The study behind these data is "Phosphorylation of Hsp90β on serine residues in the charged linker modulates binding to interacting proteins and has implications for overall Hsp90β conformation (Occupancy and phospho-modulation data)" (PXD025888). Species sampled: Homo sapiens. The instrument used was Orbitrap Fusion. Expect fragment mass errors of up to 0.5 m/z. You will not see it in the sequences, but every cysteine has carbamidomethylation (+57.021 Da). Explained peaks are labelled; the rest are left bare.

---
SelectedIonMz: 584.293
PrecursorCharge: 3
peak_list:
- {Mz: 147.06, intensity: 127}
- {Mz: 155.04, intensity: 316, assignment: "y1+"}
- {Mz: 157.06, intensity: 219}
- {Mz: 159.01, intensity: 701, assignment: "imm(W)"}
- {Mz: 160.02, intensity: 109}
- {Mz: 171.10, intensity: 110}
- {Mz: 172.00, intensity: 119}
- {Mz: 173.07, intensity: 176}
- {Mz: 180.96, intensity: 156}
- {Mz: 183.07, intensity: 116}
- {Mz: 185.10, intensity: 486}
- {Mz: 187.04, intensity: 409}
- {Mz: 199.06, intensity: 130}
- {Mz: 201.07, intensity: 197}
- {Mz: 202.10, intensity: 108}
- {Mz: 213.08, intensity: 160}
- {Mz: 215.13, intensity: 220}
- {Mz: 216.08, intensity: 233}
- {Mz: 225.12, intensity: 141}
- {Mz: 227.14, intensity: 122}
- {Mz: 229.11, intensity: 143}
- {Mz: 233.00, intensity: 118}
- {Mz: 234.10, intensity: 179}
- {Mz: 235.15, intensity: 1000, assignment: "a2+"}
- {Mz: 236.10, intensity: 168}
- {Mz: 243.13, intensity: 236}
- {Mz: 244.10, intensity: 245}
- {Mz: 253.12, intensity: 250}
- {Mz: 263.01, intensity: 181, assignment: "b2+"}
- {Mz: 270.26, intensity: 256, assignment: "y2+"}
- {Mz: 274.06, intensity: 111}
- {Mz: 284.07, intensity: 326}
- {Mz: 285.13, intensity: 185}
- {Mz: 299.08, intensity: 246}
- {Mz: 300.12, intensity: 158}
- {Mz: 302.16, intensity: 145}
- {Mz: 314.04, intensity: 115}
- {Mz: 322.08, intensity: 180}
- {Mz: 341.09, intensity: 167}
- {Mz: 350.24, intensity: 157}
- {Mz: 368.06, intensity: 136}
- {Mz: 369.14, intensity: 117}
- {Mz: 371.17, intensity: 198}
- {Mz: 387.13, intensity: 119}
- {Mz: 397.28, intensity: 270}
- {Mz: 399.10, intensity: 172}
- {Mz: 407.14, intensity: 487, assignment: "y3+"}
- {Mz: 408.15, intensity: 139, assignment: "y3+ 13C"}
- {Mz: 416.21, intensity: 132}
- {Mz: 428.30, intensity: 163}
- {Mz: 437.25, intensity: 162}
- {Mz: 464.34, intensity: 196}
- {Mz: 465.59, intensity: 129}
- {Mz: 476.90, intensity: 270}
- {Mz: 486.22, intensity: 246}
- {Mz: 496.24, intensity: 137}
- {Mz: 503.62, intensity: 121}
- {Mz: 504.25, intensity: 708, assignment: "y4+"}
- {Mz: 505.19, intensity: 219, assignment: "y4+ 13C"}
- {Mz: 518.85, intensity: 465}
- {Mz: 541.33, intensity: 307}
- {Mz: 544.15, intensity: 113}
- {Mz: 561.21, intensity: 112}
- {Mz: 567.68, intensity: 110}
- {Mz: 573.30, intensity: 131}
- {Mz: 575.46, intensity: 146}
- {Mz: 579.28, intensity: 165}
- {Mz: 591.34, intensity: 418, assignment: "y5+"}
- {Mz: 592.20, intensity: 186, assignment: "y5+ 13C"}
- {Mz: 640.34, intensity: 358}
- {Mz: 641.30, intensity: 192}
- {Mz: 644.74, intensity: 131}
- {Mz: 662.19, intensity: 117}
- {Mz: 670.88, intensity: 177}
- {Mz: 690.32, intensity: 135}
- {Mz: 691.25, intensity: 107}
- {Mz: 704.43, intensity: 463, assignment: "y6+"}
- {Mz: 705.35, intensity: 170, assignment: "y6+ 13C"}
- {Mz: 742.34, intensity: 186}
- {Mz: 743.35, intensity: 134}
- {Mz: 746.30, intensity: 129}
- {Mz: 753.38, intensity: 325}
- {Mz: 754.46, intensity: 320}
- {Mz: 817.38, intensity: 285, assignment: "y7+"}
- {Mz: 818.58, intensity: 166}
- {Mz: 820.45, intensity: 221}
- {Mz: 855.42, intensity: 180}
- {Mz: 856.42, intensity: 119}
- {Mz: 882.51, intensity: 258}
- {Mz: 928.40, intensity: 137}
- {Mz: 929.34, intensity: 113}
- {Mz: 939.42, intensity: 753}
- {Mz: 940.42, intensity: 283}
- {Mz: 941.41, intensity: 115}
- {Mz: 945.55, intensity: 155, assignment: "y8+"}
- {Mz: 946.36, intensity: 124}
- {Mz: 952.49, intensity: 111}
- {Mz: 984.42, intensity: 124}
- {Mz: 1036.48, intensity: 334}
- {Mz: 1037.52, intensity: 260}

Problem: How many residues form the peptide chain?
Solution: 15 residues long.

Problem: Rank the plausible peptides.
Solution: VYWDNGAQIISPHDK[Label:13C(6)15N(2)]
Certainty: 99%

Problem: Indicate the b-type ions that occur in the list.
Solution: b2.

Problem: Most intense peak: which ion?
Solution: The signal at m/z 235.15 corresponds to a2+, namely the first 2 residues (VY), charge 1+, minus CO.

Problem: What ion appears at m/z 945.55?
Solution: m/z 945.55 = y8+; the last 8 residues (QIISPHDK), charge 1+.

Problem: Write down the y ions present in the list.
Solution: y1, y2, y3, y4, y5, y6, y7 and y8.